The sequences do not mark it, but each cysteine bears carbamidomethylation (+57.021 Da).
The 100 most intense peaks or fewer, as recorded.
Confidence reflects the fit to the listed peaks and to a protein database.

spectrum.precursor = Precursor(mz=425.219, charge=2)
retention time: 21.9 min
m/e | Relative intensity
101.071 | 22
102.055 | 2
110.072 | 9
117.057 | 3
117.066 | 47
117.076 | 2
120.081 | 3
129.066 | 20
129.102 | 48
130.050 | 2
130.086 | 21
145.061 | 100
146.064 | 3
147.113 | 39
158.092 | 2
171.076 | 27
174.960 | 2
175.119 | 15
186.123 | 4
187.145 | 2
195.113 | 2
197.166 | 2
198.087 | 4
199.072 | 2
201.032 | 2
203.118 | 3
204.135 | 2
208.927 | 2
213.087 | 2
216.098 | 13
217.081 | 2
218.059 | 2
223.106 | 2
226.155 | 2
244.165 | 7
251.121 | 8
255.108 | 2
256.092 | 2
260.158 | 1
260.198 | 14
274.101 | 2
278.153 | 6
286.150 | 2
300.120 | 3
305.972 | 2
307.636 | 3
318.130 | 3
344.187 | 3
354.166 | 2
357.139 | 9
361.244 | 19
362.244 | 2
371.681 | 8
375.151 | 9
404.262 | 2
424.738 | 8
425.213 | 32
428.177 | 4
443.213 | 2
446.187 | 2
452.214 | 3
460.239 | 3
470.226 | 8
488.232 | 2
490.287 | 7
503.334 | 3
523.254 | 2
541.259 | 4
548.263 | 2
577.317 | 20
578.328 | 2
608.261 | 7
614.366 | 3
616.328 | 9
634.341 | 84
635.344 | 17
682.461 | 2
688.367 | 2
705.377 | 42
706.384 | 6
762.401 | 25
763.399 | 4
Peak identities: 147.113 -> y1+, 260.198 -> y2+, 361.244 -> y3+, 490.287 -> y4+, 577.317 -> y5+, 634.341 -> y6+, 705.377 -> y7+, 762.401 -> y8+, 145.061 -> b2+, 216.098 -> b3+, 129.102 -> y1-H2O+, 130.086 -> y1-NH3+, 616.328 -> y6-H2O+, 344.187 -> y7-H2O++, 198.087 -> b3-H2O+, 255.108 -> b4-H2O+, 117.066 -> a2+, 101.071 -> GA-CO internal, 129.066 -> GA internal, 199.072 -> SE-H2O internal, 217.081 -> SE internal, 256.092 -> GSE-H2O internal, 274.101 -> GSE internal, 300.120 -> SET-H2O internal, 318.130 -> SET internal, 375.151 -> GSET internal, 102.055 -> immonium E, 146.064 -> b2+ M+1, 362.244 -> y3+ M+1, 635.344 -> y6+ M+1, 706.384 -> y7+ M+1, 763.399 -> y8+ M+1
Match: SGAGSETLK
Match confidence: 0.99
Modified residues: none
Share of listed intensity explained: 72%
Bond coverage: 8 of 8
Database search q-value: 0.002
From protein: Iron-sulfur cluster transfer protein NUBPL (NUBPL, Q8TB37)

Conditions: Sample: Homo sapiens. Recorded for this sample: run type: fraction series; material: kidney cortex biopsy, pooled; fraction: gel slice 17. Protein cleavage by trypsin. Mass spectrometer: Q Exactive HF.